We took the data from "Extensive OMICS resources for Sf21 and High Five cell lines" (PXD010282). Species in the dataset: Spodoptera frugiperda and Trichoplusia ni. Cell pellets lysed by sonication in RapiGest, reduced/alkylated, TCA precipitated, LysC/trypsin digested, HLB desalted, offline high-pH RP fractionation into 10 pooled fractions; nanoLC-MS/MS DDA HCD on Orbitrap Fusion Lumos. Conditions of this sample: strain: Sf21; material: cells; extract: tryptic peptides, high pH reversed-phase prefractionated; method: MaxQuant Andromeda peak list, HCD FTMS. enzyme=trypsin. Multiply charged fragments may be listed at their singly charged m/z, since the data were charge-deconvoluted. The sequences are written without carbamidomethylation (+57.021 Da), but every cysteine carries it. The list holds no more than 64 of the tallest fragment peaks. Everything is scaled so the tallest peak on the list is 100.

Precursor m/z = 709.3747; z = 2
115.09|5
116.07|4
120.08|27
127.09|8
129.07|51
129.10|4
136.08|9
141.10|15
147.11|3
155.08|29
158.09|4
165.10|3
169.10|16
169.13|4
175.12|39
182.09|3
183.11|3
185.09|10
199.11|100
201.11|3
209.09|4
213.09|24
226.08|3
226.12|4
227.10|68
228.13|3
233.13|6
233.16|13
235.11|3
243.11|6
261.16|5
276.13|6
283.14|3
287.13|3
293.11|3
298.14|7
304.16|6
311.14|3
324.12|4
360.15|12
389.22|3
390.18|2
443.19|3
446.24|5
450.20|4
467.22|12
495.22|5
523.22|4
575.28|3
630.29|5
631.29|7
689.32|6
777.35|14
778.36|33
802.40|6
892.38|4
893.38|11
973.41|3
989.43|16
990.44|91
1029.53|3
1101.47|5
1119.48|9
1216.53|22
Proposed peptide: IFQNIINEGNQK, probability 0.90
Elemental formula: C62H100N18O20
Calculated mass: 1416.7361 Da
Precursor mass error: -0.9 ppm
Bonds covered: 8 of 11
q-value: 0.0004
Observed mass: 1416.735 Da
Residues the ladder does not order: I1-F2, N4-I5, N10-Q11
Explained peaks: Imm-F = 120.08, y1-H2O = 129.10, y1 = 147.11, a2 = 233.16, b2 = 261.16, b3 = 389.22, y4 = 446.24, y5 = 575.28, y6 = 689.32, y7 = 802.40, b9 = 1029.53